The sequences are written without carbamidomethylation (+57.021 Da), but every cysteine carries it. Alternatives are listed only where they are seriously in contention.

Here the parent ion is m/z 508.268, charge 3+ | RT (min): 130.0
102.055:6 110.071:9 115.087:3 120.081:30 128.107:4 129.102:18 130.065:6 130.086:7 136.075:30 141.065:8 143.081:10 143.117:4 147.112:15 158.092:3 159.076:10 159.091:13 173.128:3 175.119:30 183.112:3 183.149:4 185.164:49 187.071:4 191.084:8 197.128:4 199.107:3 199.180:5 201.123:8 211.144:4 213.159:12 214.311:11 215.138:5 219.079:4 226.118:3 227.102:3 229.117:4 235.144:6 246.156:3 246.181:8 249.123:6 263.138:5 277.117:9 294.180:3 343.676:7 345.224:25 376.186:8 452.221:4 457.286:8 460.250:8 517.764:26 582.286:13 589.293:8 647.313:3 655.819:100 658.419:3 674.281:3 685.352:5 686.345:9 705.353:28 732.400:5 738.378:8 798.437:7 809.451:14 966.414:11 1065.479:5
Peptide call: IVFEVAGVPEDVAR and a sodium ion in place of a proton (+21.982 Da), position not fixed by the fragments, fairly confident, 90%
Neutral mass: 1521.782 Da
Peak annotations:
102.055  imm. E
120.081  imm. F
158.092  y1-17
175.119  y1
185.164  a2
197.128  int VP
199.107  int PE-28
213.159  b2
227.102  int PE
246.156  y2
343.676  y6^2
345.224  y3
460.250  y4
582.286  y11^2
589.293  y5
647.313  y12-17^2
655.819  y12^2
686.345  y6
705.353  y13^2
738.378  b7

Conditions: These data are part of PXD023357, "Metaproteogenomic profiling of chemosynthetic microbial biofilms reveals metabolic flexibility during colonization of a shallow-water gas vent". The sample: organism: microbial mat metagenome (Epsilon- and Gammaproteobacteria); material: filamentous microbial biofilm; setting: shallow-water marine gas vent, about 3 m depth; extract: total protein, Laemmli buffer and urea, in-gel trypsin digest; method: label-free nanoLC-MS/MS, C18, Q Exactive HF, data-dependent acquisition. Cleaved with trypsin.